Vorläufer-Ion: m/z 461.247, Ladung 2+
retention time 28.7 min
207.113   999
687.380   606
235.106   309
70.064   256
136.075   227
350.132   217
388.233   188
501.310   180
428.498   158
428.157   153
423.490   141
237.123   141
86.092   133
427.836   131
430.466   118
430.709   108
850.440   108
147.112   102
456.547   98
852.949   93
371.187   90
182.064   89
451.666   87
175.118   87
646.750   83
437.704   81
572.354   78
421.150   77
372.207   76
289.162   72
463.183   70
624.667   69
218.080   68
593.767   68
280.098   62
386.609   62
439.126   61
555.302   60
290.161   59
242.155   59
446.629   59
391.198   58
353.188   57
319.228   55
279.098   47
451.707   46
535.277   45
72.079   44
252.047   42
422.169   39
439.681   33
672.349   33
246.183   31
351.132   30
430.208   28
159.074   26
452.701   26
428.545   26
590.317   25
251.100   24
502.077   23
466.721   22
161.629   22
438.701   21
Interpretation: AYDAIVNR
Match probability: 0.99
Not ruled out: none found
Modified residues: none | Theoretical neutral mass: 920.4716 Da | Explained intensity: 47% | Backbone bonds with an ion: 7 of 7 | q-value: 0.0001 | Protein match: 2,3-bisphosphoglycerate-independent phosphoglycerate mutase (gpm, I3R7K1) | Residues: 197-204 | Taxon: Haloferax mediterranei | Observed mass: 920.479 Da | Order not shown by the fragments: none
Peak labels: V immonium 72.08 | Y immonium 136.08 | y1+ 175.12 | a2+ 207.11 | b2+ 235.11 | internal YD-CO 251.10 | internal YD 279.10 | y2+ 289.16 | b3+ 350.13 | y3+ 388.23 | y4+ 501.31 | y5+ 572.35 | y6+ 687.38 | y7+ 850.44

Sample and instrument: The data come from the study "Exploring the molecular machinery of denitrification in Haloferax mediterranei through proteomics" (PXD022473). The sample was prepared from Haloferax mediterranei ATCC 33500. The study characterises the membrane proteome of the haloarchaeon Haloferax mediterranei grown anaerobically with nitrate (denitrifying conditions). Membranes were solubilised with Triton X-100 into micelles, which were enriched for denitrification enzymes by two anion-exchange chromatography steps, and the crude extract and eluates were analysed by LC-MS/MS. Sample details: strain: R-4 (ATCC 33500); material: membrane fraction (detergent micelles); genotype: wild type; treatment: anaerobic with 50 mM nitrate (denitrifying); time: 6 days anaerobic incubation; medium: 20% salt water with 0.5% yeast extract; extract: Triton X-100 solubilised membrane proteins; method: reversed-phase peptide LC, positive ESI QTOF, Auto MS/MS. Protease used: trypsin. The spectra were recorded with CID fragmentation.